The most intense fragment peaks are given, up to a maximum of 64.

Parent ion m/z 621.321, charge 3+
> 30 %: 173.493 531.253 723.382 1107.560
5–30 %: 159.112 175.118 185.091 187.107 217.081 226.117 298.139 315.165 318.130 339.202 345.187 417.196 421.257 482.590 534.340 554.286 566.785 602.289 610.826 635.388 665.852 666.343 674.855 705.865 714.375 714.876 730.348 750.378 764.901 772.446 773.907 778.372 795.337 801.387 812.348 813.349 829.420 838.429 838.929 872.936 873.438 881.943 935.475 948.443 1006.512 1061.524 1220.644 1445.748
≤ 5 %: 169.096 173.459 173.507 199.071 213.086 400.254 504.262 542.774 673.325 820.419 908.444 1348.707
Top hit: VSETPQLTAM(+31.99)HTLFVR, probability 0.90
Modified residues: dioxidation on M10
Chemical formula: C81H132N22O26S
Intensity explained: 62%
Bonds covered: 14 of 15
Ions assigned:
175.118	y1
421.257	y3
534.340	y4
635.388	y5
772.446	y6
935.475	y7
1006.512	y8
1107.560	y9
554.286	y9^2+
1220.644	y10
610.826	y10^2+
1348.707	y11
674.855	y11^2+
1445.748	y12
723.382	y12^2+
773.907	y13^2+
838.429	y14^2+
881.943	y15^2+
187.107	b2
417.196	b4
665.852	y11-H2O^2+
666.343	y11-NH3^2+
714.375	y12-H2O^2+
764.901	y13-H2O^2+
829.420	y14-H2O^2+
872.936	y15-H2O^2+
169.096	b2-H2O
298.139	b3-H2O
159.112	a2
199.071	int(SE-H2O)
217.081	int(SE)
226.117	int(PQ)
318.130	int(SET)
339.202	int(PQL)
714.876	y12-H2O^2+ 13C
838.929	y14^2+ 13C
873.438	y15-H2O^2+ 13C

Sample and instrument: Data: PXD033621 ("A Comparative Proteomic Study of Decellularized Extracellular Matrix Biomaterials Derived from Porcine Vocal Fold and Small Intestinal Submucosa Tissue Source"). Derived from Sus scrofa. Sample details: material: small intestinal submucosa; treatment: decellularized (commercial). Digestion protease: trypsin. Spectra were acquired on Orbitrap Fusion.